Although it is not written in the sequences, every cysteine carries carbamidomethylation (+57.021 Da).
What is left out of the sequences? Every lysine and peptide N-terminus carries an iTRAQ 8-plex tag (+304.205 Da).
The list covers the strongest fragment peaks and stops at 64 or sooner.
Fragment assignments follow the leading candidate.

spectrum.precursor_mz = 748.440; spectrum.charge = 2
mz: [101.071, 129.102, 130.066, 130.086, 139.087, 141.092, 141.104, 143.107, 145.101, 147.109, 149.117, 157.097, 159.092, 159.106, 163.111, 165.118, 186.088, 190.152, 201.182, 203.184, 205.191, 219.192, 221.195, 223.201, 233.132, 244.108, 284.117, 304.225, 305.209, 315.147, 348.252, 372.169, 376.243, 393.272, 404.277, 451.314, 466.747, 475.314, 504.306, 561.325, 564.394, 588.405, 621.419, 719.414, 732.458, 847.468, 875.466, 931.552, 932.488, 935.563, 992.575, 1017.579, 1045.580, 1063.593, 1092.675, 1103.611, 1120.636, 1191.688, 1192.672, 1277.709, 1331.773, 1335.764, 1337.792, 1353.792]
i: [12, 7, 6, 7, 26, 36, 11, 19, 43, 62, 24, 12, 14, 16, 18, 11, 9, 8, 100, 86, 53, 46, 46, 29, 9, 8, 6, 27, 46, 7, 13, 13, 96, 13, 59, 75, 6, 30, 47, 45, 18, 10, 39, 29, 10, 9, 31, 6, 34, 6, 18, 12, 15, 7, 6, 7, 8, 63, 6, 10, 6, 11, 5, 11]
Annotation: {"Q immonium": 101.07, "W immonium": 159.09, "cleaved tag": 305.21, "a1": 348.25, "b1": 376.24, "y1": 451.31, "b2": 504.31, "b3": 561.33, "y2": 564.39, "y3": 621.42, "y4-NH3": 732.46, "a5": 847.47, "b5": 875.47, "b6": 932.49, "y5": 935.56, "y6": 992.58, "a7": 1017.58, "b7": 1045.58, "y7-NH3": 1103.61, "y7": 1120.64}
Shortlist:
1) AQGWQGLK [almost certain, 99%]
Modifications: only the fixed ones | Elemental formula: C54[13C]14H110N18[15N]2O17 | Share of listed intensity explained: 35% | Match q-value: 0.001 | Protein match: Peptidyl-prolyl cis-trans isomerase D (PPID, A0A452E5T3) | Measured neutral mass: 1494.865 Da | Stretches of unproven order: W4-Q5

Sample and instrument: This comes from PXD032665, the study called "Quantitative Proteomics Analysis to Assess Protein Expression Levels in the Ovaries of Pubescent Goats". This one is from Capra hircus. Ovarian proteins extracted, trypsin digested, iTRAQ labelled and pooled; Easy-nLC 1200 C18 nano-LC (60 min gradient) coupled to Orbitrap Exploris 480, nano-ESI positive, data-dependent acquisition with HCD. Sample details: strain: Anhui white goat; material: ovary; itraq mix: prepubertal and pubertal ovaries. The digesting enzyme was trypsin.